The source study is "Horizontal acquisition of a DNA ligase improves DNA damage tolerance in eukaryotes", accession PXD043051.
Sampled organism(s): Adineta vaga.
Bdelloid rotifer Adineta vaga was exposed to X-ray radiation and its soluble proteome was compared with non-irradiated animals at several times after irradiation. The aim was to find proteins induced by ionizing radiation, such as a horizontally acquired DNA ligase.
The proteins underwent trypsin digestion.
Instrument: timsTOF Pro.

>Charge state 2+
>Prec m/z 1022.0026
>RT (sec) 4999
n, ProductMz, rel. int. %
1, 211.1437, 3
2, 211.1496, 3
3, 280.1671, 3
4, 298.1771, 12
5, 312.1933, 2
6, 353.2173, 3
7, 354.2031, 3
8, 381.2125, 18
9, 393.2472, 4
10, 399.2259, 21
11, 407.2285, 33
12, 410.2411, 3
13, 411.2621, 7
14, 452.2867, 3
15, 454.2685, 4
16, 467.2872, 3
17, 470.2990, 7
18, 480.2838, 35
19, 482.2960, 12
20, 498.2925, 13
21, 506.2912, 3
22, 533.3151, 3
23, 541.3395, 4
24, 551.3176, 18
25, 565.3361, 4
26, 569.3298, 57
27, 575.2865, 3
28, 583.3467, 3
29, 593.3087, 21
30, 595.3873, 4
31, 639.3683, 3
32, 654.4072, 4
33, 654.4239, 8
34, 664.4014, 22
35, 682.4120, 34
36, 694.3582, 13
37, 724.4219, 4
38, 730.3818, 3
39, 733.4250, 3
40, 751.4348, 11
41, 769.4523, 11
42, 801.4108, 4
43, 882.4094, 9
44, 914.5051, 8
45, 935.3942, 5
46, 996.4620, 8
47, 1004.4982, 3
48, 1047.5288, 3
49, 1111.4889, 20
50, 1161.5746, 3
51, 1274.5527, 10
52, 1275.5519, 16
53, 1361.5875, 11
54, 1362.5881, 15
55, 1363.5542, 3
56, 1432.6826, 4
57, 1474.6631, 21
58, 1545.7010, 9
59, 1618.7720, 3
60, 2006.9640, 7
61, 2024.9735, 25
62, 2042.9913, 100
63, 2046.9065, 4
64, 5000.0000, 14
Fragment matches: {"407.2285": "y3", "593.3087": "y4", "694.3582": "y5", "882.4094": "y7", "996.4620": "y8", "1111.4889": "y9", "1274.5527": "y10", "1361.5875": "y11", "1474.6631": "y12", "1545.7010": "y13", "298.1771": "b3", "399.2259": "b4", "498.2925": "b5", "569.3298": "b6", "682.4120": "b7", "769.4523": "b8", "1047.5288": "b10", "1161.5746": "b11", "280.1671": "b3-H2O", "381.2125": "b4-H2O", "480.2838": "b5-H2O", "551.3176": "b6-H2O", "664.4014": "b7-H2O", "751.4348": "b8-H2O", "914.5051": "b9-H2O", "1432.6826": "b14-H2O", "1618.7720": "b15-H2O", "470.2990": "a5", "654.4239": "a7", "2042.9913": "prec", "211.1437": "internal-PL", "312.1933": "internal-PLT", "411.2621": "internal-PLTV", "482.2960": "internal-PLTVA", "1275.5519": "y10 isotope", "1362.5881": "y11 isotope"}
Likeliest peptide: SPLTVALSYDNGMTWPYK (near certain)
Modifications: none
Monoisotopic mass: 2041.9819 Da
Precursor error: +4.3 ppm
Bond coverage: 12 of 17
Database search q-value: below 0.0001
From protein: Sialidase domain-containing protein (XAT740_LOCUS7421, A0A813YV88)
Residues: 285-302
Neutral mass: 2041.991 Da
Residues whose order the peaks leave open: S1-L3, G12-M13, P16-K18